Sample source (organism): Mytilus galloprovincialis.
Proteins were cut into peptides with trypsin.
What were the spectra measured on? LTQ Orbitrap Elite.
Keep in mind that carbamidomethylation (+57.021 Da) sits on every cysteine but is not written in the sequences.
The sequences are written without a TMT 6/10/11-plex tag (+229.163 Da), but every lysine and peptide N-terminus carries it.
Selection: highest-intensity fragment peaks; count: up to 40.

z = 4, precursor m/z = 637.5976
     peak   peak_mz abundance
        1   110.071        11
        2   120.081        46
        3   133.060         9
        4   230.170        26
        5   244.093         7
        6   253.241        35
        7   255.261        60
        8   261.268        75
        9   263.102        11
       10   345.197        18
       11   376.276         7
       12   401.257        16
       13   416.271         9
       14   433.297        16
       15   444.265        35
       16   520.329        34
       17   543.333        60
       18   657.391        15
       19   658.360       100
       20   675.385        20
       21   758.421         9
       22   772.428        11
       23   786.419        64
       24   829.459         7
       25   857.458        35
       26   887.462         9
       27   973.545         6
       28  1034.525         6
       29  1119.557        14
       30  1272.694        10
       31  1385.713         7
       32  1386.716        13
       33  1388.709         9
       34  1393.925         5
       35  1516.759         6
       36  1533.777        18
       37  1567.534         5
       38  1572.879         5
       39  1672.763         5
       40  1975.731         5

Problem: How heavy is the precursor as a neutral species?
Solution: By the relation M = (m/z − 1.00728) × 4, M is 2546.361 Da.

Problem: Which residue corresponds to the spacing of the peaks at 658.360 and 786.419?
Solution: The residue matching the gap of 128.059 is glutamine (Q), residue mass 128.059.

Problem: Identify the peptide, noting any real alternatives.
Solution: DVVDQAFDALDKDHSGK (confidence 99%)

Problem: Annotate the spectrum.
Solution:
110.071 H immonium
120.081 F immonium
230.170 cleaved tag
244.093 int. DQ
263.102 int. FD
345.197 b1+
376.276 y1+
416.271 a2+
433.297 y2+
444.265 b2+
520.329 y3+
543.333 b3+
657.391 y4+
658.360 b4+
758.421 a5+
786.419 b5+
829.459 a6+
857.458 b6+
1119.557 b8+